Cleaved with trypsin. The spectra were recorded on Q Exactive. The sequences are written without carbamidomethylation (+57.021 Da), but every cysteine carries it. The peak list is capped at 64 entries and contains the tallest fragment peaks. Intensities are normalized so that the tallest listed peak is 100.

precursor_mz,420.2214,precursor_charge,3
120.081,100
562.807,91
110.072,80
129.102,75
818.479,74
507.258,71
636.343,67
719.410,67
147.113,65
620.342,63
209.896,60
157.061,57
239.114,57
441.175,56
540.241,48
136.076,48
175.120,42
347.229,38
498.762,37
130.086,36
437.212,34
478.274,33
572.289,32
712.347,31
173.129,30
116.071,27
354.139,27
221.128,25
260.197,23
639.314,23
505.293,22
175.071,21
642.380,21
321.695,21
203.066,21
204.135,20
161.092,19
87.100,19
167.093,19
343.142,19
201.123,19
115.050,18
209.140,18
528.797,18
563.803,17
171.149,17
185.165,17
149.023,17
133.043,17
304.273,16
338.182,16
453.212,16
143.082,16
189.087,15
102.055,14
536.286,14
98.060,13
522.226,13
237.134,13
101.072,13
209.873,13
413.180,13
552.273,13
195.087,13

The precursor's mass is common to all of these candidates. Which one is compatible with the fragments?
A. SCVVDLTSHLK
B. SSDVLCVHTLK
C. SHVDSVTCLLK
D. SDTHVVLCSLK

SDTHVVLCSLK, choice D. Matched ions (b and y): 2 for A, 3 for B, 2 for C and 13 for D.

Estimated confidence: 99%
Interpreted peaks:
110.072,Imm-H
129.102,y1-H2O+
130.086,y1-NH3+
133.043,Imm-C(cam)
147.113,y1+
175.071,a2+
203.066,b2+
260.197,y2+
338.182,int. THV
347.229,y3+
354.139,int. DTH
413.180,a4+
441.175,b4+
453.212,int. DTHV
478.274,y8++
507.258,y4+
522.226,b5-H2O+
528.797,y9++
540.241,b5+
620.342,y5+
639.314,b6+
719.410,y6+
818.479,y7+